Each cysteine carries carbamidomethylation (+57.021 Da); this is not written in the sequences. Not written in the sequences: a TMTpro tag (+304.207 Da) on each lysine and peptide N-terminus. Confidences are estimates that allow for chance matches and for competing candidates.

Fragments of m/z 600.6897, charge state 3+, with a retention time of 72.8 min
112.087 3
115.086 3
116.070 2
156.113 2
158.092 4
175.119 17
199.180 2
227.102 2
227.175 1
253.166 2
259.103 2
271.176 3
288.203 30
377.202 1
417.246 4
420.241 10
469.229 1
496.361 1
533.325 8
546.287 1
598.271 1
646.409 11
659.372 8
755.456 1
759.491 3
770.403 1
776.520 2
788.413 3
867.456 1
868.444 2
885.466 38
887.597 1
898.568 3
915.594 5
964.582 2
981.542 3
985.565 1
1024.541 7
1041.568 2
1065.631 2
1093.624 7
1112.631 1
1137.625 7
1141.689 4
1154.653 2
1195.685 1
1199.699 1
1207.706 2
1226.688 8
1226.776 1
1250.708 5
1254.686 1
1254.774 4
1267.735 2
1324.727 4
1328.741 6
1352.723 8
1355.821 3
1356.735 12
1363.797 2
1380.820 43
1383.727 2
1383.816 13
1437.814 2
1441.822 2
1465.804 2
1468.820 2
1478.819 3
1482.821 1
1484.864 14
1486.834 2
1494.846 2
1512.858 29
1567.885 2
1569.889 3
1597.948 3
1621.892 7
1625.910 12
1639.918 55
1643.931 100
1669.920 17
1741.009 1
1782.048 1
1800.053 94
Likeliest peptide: DILLRPELEELR
Probability correct: 0.99
Elemental formula: C74[13C]7H139N19[15N]2O24 | Monoisotopic mass: 1799.0477 Da | Precursor error: -0.3 ppm | Matched intensity: 57% | Bond coverage: 11 of 11 | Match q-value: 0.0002 | Protein: NADH-cytochrome b5 reductase 3 (Cyb5r3, P20070) | Residues: 215-226 | Protein's organism: Rattus norvegicus
Ions assigned: 175.119 is y1; 288.203 is y2; 417.246 is y3; 546.287 is y4; 659.372 is y5; 788.413 is y6; 885.466 is y7; 1041.568 is y8; 1154.653 is y9; 1267.735 is y10; 1380.820 is y11; 420.241 is b1; 533.325 is b2; 646.409 is b3; 759.491 is b4; 915.594 is b5; 1141.689 is b7; 1254.774 is b8; 1383.816 is b9; 1512.858 is b10; 158.092 is y1-NH3; 271.176 is y2-NH3; 770.403 is y6-H2O; 867.456 is y7-H2O; 868.444 is y7-NH3; 1024.541 is y8-NH3; 1137.625 is y9-NH3; 1250.708 is y10-NH3; 1363.797 is y11-NH3; 898.568 is b5-NH3; 1494.846 is b10-H2O; 887.597 is a5; 1226.776 is a8; 1355.821 is a9; 1484.864 is a10; 1800.053 is precursor; 469.229 is internal PELE; 496.361 is internal ILLR; 598.271 is internal PELEE; 112.087 is imm R-NH3

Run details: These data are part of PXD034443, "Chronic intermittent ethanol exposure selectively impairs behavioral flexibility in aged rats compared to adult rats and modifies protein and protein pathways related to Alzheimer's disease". Origin (species): Rattus norvegicus. Experimental condition: material: hippocampus; time: aged (70 weeks old at start); tmt mix: ethanol gavage and water gavage rats; fraction: 22. Protein cleavage by trypsin. Source instrument: Q Exactive HF.